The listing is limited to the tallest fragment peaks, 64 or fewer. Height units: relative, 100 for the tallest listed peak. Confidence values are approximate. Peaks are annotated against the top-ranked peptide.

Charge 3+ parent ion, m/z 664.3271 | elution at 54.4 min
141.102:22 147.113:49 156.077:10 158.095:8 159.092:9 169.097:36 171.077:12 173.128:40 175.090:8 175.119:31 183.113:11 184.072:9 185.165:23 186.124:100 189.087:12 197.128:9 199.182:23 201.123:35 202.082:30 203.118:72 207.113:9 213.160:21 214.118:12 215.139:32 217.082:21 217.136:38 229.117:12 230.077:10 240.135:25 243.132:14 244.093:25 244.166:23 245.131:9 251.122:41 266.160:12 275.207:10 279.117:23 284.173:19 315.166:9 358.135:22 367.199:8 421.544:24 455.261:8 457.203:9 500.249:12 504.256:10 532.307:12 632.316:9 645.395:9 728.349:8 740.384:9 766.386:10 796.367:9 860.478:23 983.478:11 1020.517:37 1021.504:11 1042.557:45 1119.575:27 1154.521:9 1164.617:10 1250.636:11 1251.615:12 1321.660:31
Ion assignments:
  147.11 y1 +K
  275.21 y2 +K
  532.31 y5 +AAD
  645.40 y6 +L
  860.48 y8 +SQ
  1020.52 y9 +C(cam)
  1119.58 y10 +V
  1250.64 y11 +M
  1321.66 y12 +A
  214.12 b2 +NV
  766.39 y14-17^2
  186.12 a2
  315.17 ADK internal
  358.14 NDQ internal
  457.20 VNDQ internal
Leading candidate: NVNDQVAMVC(cam)SQLAADKK (very strong, 99%)
Modifications: carbamidomethylation on C10
Calculated mass: 1989.9612 Da
Bond coverage: 10 of 17
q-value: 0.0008
From protein: Palmitoyl-protein thioesterase 1 (DPMN_073925, A0A9D3YHP5)
Species: Dreissena polymorpha
Neutral mass: 1989.959 Da
Stretches of unproven order: N1-V2, N3-V6, S11-Q12, A14-D16

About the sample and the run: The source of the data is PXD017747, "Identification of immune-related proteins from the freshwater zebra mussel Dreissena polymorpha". Sample from Dreissena polymorpha. Digest: trypsin. The mass spectrometer was Q Exactive HF.